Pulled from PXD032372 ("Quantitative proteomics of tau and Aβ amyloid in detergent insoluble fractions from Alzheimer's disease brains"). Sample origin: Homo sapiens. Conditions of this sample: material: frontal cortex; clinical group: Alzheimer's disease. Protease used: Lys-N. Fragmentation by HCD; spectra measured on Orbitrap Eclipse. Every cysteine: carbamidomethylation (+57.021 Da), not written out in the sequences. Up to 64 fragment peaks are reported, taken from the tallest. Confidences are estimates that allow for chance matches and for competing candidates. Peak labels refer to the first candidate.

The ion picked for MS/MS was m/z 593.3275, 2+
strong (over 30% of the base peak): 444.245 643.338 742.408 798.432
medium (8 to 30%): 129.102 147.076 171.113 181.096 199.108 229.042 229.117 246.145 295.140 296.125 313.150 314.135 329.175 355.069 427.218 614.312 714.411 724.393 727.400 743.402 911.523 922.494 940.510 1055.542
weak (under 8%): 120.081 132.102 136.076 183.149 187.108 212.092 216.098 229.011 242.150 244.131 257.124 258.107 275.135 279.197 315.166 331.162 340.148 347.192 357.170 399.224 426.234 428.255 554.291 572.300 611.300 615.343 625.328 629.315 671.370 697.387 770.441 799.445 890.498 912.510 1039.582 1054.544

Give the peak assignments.
y1 132.10, y2 246.15, y3 347.19, y4 444.25, y7 671.37, b2 244.13, b4 428.26, b6 572.30, b7 643.34, b8 742.41, b10 940.51, b11 1054.54, y2-NH3 229.12, y4-H2O 426.23, y4-NH3 427.22, b6-H2O 554.29, b7-H2O 625.33, b8-H2O 724.39, b10-H2O 922.49, a7 615.34, a8 714.41, a10 912.51, AV internal 171.11, PT-H2O internal 181.10, PT internal 199.11, TN internal 216.10, PTN-H2O internal 295.14, PTN internal 313.15, SGAV internal 315.17

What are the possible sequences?
1. KDLASGAVPTNL - almost certain, 99%